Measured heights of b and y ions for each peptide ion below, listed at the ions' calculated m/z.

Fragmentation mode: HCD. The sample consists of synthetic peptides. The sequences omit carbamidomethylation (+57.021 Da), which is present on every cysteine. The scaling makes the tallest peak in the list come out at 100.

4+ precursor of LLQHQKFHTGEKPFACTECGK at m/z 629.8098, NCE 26
mz:535.226 ab:33 [y(9)^2+]
mz:721.335 ab:100 [y(18)^3+]
mz:742.829 ab:67 [y(13)^2+]
mz:764.021 ab:67 [y(19)^3+]
mz:1069.444 ab:33 [y(9)]

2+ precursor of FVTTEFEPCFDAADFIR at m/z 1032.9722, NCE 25
mz:175.119 ab:5 [y(1)]
mz:247.144 ab:7 [b(2)]
mz:288.203 ab:1 [y(2)]
mz:348.192 ab:3 [b(3)]
mz:435.271 ab:5 [y(3)]
mz:550.298 ab:4 [y(4)]
mz:578.282 ab:5 [b(5)]
mz:606.279 ab:7 [y(10)^2+]
mz:621.336 ab:3 [y(5)]
mz:670.801 ab:1 [y(11)^2+]
mz:692.373 ab:3 [y(6)]
mz:725.350 ab:5 [b(6)]
mz:807.400 ab:4 [y(7)]
mz:854.393 ab:18 [b(7)]
mz:859.380 ab:2 [y(14)^2+]
mz:909.904 ab:5 [y(15)^2+]
mz:954.468 ab:3 [y(8)]
mz:1114.499 ab:2 [y(9)]
mz:1211.551 ab:100 [y(10)]
mz:1340.594 ab:22 [y(11)]
mz:1487.662 ab:26 [y(12)]
mz:1616.705 ab:8 [y(13)]
mz:1717.753 ab:4 [y(14)]
mz:1818.800 ab:3 [y(15)]

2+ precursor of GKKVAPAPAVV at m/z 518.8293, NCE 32
mz:118.086 ab:11 [y(1)]
mz:186.124 ab:14 [b(2)]
mz:217.155 ab:37 [y(2)]
mz:288.192 ab:1 [y(3)]
mz:291.192 ab:3 [b(6)^2+]
mz:314.219 ab:4 [b(3)]
mz:326.711 ab:13 [b(7)^2+]
mz:375.237 ab:53 [b(8)^2+]
mz:385.245 ab:31 [y(4)]
mz:410.756 ab:91 [b(9)^2+]
mz:413.287 ab:13 [b(4)]
mz:456.282 ab:1 [y(5)]
mz:460.290 ab:25 [b(10)^2+]
mz:484.324 ab:28 [b(5)]
mz:553.334 ab:11 [y(6)]
mz:581.377 ab:13 [b(6)]
mz:652.414 ab:69 [b(7)]
mz:723.440 ab:7 [y(8)]
mz:749.467 ab:3 [b(8)]
mz:820.504 ab:100 [b(9)]
mz:851.535 ab:4 [y(9)]
mz:919.572 ab:16 [b(10)]

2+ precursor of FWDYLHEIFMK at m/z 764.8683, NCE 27
mz:147.113 ab:24 [y(1)]
mz:278.153 ab:23 [y(2)]
mz:334.155 ab:44 [b(2)]
mz:402.707 ab:3 [y(6)^2+]
mz:425.222 ab:26 [y(3)]
mz:449.182 ab:52 [b(3)]
mz:538.306 ab:15 [y(4)]
mz:540.781 ab:10 [y(8)^2+]
mz:552.761 ab:3 [b(8)^2+]
mz:598.294 ab:37 [y(9)^2+]
mz:612.245 ab:11 [b(4)]
mz:626.295 ab:3 [b(9)^2+]
mz:667.348 ab:24 [y(5)]
mz:691.334 ab:52 [y(10)^2+]
mz:725.329 ab:8 [b(5)]
mz:804.407 ab:65 [y(6)]
mz:862.388 ab:11 [b(6)]
mz:917.491 ab:36 [y(7)]
mz:991.431 ab:17 [b(7)]
mz:1080.555 ab:36 [y(8)]
mz:1104.515 ab:23 [b(8)]
mz:1195.582 ab:100 [y(9)]
mz:1251.583 ab:24 [b(9)]
mz:1381.661 ab:5 [y(10)]
mz:1382.624 ab:14 [b(10)]

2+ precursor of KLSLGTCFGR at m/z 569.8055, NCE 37
mz:175.119 ab:11 [y(1)]
mz:232.140 ab:2 [y(2)]
mz:242.186 ab:9 [b(2)]
mz:329.218 ab:2 [b(3)]
mz:379.209 ab:5 [y(3)]
mz:499.324 ab:4 [b(5)]
mz:539.240 ab:6 [y(4)]
mz:640.287 ab:8 [y(5)]
mz:697.309 ab:37 [y(6)]
mz:810.393 ab:19 [y(7)]
mz:897.425 ab:100 [y(8)]
mz:1010.509 ab:40 [y(9)]

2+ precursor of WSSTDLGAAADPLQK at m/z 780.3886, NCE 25
mz:147.113 ab:8 [y(1)]
mz:274.119 ab:19 [b(2)]
mz:275.171 ab:6 [y(2)]
mz:361.151 ab:3 [b(3)]
mz:388.255 ab:1 [y(3)]
mz:462.198 ab:3 [b(4)]
mz:485.308 ab:75 [y(4)]
mz:577.225 ab:15 [b(5)]
mz:600.335 ab:22 [y(5)]
mz:643.833 ab:4 [y(13)^2+]
mz:671.372 ab:30 [y(6)]
mz:687.349 ab:3 [y(14)^2+]
mz:690.309 ab:16 [b(6)]
mz:742.409 ab:47 [y(7)]
mz:747.331 ab:5 [b(7)]
mz:813.446 ab:26 [y(8)]
mz:818.368 ab:9 [b(8)]
mz:870.468 ab:100 [y(9)]
mz:889.405 ab:7 [b(9)]
mz:960.442 ab:5 [b(10)]
mz:983.552 ab:26 [y(10)]
mz:1075.469 ab:19 [b(11)]
mz:1098.579 ab:18 [y(11)]
mz:1199.627 ab:10 [y(12)]
mz:1285.606 ab:7 [b(13)]
mz:1286.659 ab:23 [y(13)]
mz:1373.691 ab:9 [y(14)]
mz:1413.664 ab:2 [b(14)]

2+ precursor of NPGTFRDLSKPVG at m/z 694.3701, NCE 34
mz:175.108 ab:9 [y(2)]
mz:212.103 ab:9 [b(2)]
mz:272.160 ab:100 [y(3)]
mz:370.172 ab:3 [b(4)]
mz:400.255 ab:4 [y(4)]
mz:558.793 ab:2 [b(10)^2+]
mz:607.320 ab:13 [b(11)^2+]
mz:637.349 ab:12 [y(12)^2+]
mz:673.342 ab:3 [b(6)]
mz:788.369 ab:8 [b(7)]
mz:871.500 ab:2 [y(8)]
mz:901.453 ab:6 [b(8)]
mz:988.485 ab:14 [b(9)]
mz:1018.568 ab:4 [y(9)]
mz:1116.580 ab:90 [b(10)]
mz:1119.616 ab:7 [y(10)]
mz:1176.637 ab:6 [y(11)]

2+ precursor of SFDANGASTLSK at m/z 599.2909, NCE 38
mz:147.113 ab:24 [y(1)]
mz:234.145 ab:76 [y(2)]
mz:235.108 ab:87 [b(2)]
mz:347.229 ab:42 [y(3)]
mz:350.135 ab:100 [b(3)]
mz:389.209 ab:4 [y(8)^2+]
mz:421.172 ab:4 [b(4)]
mz:448.277 ab:37 [y(4)]
mz:535.309 ab:55 [y(5)]
mz:606.346 ab:15 [y(6)]
mz:663.367 ab:59 [y(7)]
mz:777.410 ab:44 [y(8)]
mz:848.447 ab:33 [y(9)]
mz:963.474 ab:46 [y(10)]

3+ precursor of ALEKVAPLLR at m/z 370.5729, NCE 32
mz:175.119 ab:34 [y(1)]
mz:185.128 ab:17 [b(2)]
mz:249.674 ab:27 [y(4)^2+]
mz:288.203 ab:40 [y(2)]
mz:314.171 ab:5 [b(3)]
mz:398.774 ab:4 [y(7)^2+]
mz:401.287 ab:49 [y(3)]
mz:442.266 ab:6 [b(4)]
mz:498.340 ab:100 [y(4)]
mz:541.334 ab:18 [b(5)]
mz:569.377 ab:51 [y(5)]
mz:612.372 ab:15 [b(6)]
mz:668.445 ab:50 [y(6)]
mz:796.540 ab:6 [y(7)]

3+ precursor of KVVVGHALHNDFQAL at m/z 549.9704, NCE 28
mz:132.102 ab:39 [y(1)]
mz:203.139 ab:40 [y(2)]
mz:228.171 ab:2 [b(2)]
mz:310.698 ab:4 [b(6)^2+]
mz:327.239 ab:3 [b(3)]
mz:331.198 ab:2 [y(3)]
mz:346.216 ab:2 [b(7)^2+]
mz:426.307 ab:2 [b(4)]
mz:471.288 ab:1 [b(9)^2+]
mz:483.329 ab:1 [b(5)]
mz:528.309 ab:5 [b(10)^2+]
mz:585.823 ab:33 [b(11)^2+]
mz:620.388 ab:2 [b(6)]
mz:659.357 ab:62 [b(12)^2+]
mz:723.386 ab:100 [b(13)^2+]
mz:758.905 ab:50 [b(14)^2+]
mz:804.509 ab:2 [b(8)]
mz:941.568 ab:2 [b(9)]